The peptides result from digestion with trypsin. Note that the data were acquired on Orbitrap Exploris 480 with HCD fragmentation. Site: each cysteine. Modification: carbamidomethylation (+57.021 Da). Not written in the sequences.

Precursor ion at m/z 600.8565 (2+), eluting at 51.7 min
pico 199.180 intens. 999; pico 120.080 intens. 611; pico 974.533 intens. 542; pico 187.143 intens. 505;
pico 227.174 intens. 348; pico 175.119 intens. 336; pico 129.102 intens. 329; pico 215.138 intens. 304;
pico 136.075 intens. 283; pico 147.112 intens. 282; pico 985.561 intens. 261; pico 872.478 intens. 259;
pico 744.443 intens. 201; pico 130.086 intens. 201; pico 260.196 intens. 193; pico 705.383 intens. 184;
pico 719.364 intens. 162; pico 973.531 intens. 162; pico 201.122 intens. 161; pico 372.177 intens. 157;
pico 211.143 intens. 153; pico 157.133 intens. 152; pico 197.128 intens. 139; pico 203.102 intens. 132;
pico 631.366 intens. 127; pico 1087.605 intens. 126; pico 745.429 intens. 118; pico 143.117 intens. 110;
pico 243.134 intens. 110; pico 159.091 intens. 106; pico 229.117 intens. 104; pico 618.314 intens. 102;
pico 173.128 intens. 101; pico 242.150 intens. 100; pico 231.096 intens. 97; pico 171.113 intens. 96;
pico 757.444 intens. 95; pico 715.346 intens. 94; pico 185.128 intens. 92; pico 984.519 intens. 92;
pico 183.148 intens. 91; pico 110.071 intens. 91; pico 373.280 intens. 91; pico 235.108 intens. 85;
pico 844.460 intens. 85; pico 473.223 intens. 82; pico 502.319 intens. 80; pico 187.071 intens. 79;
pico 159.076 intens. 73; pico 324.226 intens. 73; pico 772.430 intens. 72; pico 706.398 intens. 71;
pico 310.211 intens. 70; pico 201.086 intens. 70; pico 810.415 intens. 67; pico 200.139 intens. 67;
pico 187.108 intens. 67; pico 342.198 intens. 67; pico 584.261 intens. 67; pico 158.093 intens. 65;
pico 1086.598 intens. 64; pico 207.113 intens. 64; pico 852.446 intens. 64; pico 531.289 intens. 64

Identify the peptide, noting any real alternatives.
LLTELEEILK (confidence 0.99)

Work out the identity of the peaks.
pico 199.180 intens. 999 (a2); pico 120.080 intens. 611 (unknown); pico 974.533 intens. 542 (y8); pico 187.143 intens. 505 (unknown);
pico 227.174 intens. 348 (b2); pico 175.119 intens. 336 (unknown); pico 129.102 intens. 329 (y1-H2O); pico 215.138 intens. 304 (unknown);
pico 136.075 intens. 283 (unknown); pico 147.112 intens. 282 (y1); pico 985.561 intens. 261 (unknown); pico 872.478 intens. 259 (unknown);
pico 744.443 intens. 201 (y6); pico 130.086 intens. 201 (y1-NH3); pico 260.196 intens. 193 (y2); pico 705.383 intens. 184 (unknown);
pico 719.364 intens. 162 (unknown); pico 973.531 intens. 162 (unknown); pico 201.122 intens. 161 (unknown); pico 372.177 intens. 157 (int ELE);
pico 211.143 intens. 153 (unknown); pico 157.133 intens. 152 (unknown); pico 197.128 intens. 139 (unknown); pico 203.102 intens. 132 (unknown);
pico 631.366 intens. 127 (y5); pico 1087.605 intens. 126 (y9); pico 745.429 intens. 118 (unknown); pico 143.117 intens. 110 (unknown);
pico 243.134 intens. 110 (unknown); pico 159.091 intens. 106 (unknown); pico 229.117 intens. 104 (unknown); pico 618.314 intens. 102 (unknown);
pico 173.128 intens. 101 (unknown); pico 242.150 intens. 100 (unknown); pico 231.096 intens. 97 (unknown); pico 171.113 intens. 96 (unknown);
pico 757.444 intens. 95 (unknown); pico 715.346 intens. 94 (unknown); pico 185.128 intens. 92 (unknown); pico 984.519 intens. 92 (unknown);
pico 183.148 intens. 91 (unknown); pico 110.071 intens. 91 (unknown); pico 373.280 intens. 91 (y3); pico 235.108 intens. 85 (unknown);
pico 844.460 intens. 85 (unknown); pico 473.223 intens. 82 (int TELE); pico 502.319 intens. 80 (y4); pico 187.071 intens. 79 (unknown);
pico 159.076 intens. 73 (unknown); pico 324.226 intens. 73 (unknown); pico 772.430 intens. 72 (unknown); pico 706.398 intens. 71 (unknown);
pico 310.211 intens. 70 (b3-H2O); pico 201.086 intens. 70 (unknown); pico 810.415 intens. 67 (b7-H2O); pico 200.139 intens. 67 (unknown);
pico 187.108 intens. 67 (unknown); pico 342.198 intens. 67 (unknown); pico 584.261 intens. 67 (unknown); pico 158.093 intens. 65 (unknown);
pico 1086.598 intens. 64 (unknown); pico 207.113 intens. 64 (unknown); pico 852.446 intens. 64 (unknown); pico 531.289 intens. 64 (unknown)

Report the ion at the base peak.
The ion observed at m/z 199.180 is a2. It represents the first 2 residues (LL), charge 1+, minus CO.

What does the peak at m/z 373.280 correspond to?
m/z: 373.280 | Ion: y3 | Description: the last 3 residues (ILK), charge 1+